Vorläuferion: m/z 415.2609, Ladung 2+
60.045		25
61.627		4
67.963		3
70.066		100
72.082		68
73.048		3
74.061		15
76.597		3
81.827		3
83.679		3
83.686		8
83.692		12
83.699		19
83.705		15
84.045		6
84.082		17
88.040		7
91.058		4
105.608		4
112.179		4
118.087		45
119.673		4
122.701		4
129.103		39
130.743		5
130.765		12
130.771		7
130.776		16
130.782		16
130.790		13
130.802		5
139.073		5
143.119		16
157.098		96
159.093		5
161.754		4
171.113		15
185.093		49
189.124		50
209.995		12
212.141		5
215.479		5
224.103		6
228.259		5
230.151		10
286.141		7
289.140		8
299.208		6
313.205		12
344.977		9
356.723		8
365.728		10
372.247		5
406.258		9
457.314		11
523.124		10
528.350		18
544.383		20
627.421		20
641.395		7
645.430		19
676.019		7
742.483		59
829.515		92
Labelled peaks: y1+ +V = 118.087, y2+ +A = 189.124, y5+ +KKV = 544.383, y6+ +T = 645.430, y7+ +P = 742.483, b2+ +SP = 185.093, b3+ +T = 286.141, b6+ +KKV = 641.395, b7++ +A = 356.723, y2-H2O+ = 171.113, y6-H2O+ = 627.421, a1+ = 60.045, a2+ = 157.098, precursor-H2O++ = 406.258, precursor+ = 829.515, int(TK-H2O) = 212.141, int(TK) = 230.151, int(KVA) = 299.208, int(TKKV) = 457.314, P immonium = 70.066, V immonium = 72.082, T immonium = 74.061, K-NH3 immonium = 84.082
Top hit: SPTKKVAV
Conf.: 98%
Competing matches: none close
Modifications: none | Explained intensity: 68% | Protein: Nucleolin (NCL, P19338) | Organism: Homo sapiens | Measured neutral mass: 828.507 Da | Order taken from the database: K4-V6

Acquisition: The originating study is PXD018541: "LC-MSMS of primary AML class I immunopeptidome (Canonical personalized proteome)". The biological material was derived from Homo sapiens. Sample details: material: leukemic blasts; clinical group: acute myeloid leukemia; extract: MHC class I peptides. The peptides were measured without protease digestion. Note that the instrument was Q Exactive HF.